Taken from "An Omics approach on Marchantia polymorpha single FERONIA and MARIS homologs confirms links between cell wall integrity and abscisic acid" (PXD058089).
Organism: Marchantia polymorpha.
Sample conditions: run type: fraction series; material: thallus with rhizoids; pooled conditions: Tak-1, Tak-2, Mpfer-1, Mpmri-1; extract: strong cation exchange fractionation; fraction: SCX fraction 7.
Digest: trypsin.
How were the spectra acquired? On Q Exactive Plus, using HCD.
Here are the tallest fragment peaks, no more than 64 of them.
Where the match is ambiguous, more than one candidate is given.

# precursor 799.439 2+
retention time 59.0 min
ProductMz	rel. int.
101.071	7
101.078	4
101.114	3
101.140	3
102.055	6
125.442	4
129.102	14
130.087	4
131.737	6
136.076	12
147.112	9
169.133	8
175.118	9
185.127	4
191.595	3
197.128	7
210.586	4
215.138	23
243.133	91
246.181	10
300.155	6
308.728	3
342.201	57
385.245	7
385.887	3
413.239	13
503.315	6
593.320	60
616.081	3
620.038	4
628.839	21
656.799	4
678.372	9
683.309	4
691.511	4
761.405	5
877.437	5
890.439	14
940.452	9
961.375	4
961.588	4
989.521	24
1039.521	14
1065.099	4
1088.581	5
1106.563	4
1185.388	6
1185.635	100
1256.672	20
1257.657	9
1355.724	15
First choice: LEVAPVVEEEKEVK
Estimated confidence: high, 99%
Elemental formula: C71H120N16O25 | Calculated mass: 1596.8611 Da | Bonds covered: 10 of 13 | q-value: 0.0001 | Protein: Biotin carboxyl carrier protein of acetyl-CoA carboxylase (AXG93_3932s1090, A0A176VKB0) | Taxon: Marchantia polymorpha
Peak labels: 147.11 is y1, 246.18 is y2, 503.32 is y4, 761.41 is y6, 890.44 is y7, 989.52 is y8, 1088.58 is y9, 1185.64 is y10, 593.32 is y10++, 1256.67 is y11, 628.84 is y11++, 678.37 is y12++, 243.13 is b2, 342.20 is b3, 413.24 is b4, 129.10 is y1-H2O, 130.09 is y1-NH3, 215.14 is a2, 385.25 is a4, 169.13 is internal PV-CO, 197.13 is internal PV, 300.16 is internal EVA, 102.06 is immonium E